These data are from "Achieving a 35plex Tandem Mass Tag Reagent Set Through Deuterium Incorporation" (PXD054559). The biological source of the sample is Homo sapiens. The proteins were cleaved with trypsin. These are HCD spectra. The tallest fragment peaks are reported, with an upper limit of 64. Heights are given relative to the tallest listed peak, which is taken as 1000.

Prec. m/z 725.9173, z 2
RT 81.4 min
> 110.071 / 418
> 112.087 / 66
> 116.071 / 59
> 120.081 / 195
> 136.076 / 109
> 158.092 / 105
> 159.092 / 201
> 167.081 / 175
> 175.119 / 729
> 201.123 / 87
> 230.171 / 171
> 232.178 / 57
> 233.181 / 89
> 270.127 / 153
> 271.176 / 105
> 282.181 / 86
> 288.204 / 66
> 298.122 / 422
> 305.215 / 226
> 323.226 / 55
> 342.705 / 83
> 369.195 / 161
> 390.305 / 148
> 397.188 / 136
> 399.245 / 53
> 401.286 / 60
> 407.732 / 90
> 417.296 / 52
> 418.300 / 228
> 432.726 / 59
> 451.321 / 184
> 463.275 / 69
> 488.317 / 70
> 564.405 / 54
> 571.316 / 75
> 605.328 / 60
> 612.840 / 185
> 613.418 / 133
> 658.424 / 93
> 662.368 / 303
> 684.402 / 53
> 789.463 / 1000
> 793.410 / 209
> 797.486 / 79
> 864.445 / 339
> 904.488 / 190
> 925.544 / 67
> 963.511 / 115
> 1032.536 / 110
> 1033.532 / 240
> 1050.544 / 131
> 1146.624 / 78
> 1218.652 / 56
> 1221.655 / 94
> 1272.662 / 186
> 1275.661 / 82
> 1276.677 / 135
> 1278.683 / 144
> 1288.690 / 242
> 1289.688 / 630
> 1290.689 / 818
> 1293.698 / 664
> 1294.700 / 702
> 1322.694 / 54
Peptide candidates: {"(tmtpro)-IEDMAVSLIR": 0.99}
Mods: a TMTpro tag on the N-terminus
Mass error: +1.0 ppm
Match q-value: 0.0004
Protein: Zinc finger protein with KRAB and SCAN domains 8 (ZKSCAN8, Q15776)
Protein's organism: Homo sapiens
Neutral mass: 1449.820 Da
Residues the ladder does not order: none
Matched peaks: 175.119 = y(1), 288.204 = y(2), 401.286 = y(3), 488.317 = y(4), 658.424 = y(6), 789.463 = y(7), 904.488 = y(8), 1033.532 = y(9), 418.300 = b(1), 662.368 = b(3), 793.410 = b(4), 864.445 = b(5), 963.511 = b(6), 1050.544 = b(7), 158.092 = y(1)-NH3, 271.176 = y(2)-NH3, 1032.536 = b(7)-H2O, 390.305 = a(1), 112.087 = immonium R-NH3, 305.215 = intact tag